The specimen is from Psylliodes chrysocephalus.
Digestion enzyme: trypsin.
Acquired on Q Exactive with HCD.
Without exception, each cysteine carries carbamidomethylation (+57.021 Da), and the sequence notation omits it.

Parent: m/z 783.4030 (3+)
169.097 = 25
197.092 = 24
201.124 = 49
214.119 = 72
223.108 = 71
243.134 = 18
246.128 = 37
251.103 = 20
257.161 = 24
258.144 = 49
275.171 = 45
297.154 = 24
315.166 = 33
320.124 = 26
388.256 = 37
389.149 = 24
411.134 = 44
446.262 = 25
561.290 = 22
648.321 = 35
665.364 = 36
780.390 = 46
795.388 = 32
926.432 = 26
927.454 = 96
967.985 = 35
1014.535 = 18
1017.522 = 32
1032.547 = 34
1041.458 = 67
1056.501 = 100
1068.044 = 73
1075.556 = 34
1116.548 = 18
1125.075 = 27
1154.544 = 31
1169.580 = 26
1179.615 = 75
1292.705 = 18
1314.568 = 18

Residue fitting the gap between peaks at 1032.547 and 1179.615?
The step is 147.068; phenylalanine (F) has residue mass 147.068 and matches it.

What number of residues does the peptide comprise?
19 residues.

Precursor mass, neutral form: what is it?
It is 2347.187 Da, since (m/z − 1.00728) × 3 gives that value.

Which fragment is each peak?
275.171 (y2 +QK), 388.256 (y3 +I), 665.364 (y5 +NY), 780.390 (y6 +D), 927.454 (y7 +F), 1056.501 (y8 +E), 1169.580 (y9 +I), 967.985 (y15^2), 1017.522 (y16^2 +V), 1068.044 (y17^2 +T), 1125.075 (y18^2 +N), 214.119 (b2 +VN), 315.166 (b3 +T), 1032.547 (b9), 1179.615 (b10 +F), 1292.705 (b11 +I), 257.161 (y2-H2O), 258.144 (y2-NH3), 1116.548 (y18-NH3^2), 197.092 (b2-NH3), 297.154 (b3-H2O), 1014.535 (b9-H2O), 201.124 (internal TV), 243.134 (internal IE)

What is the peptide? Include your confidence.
{"VNTVTRPYTFIEFDNYIQK": "99%"}

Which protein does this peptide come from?
Vesicle-trafficking protein SEC22b-B (PSYICH_LOCUS7579, A0A9P0CW58), residues 103 to 121.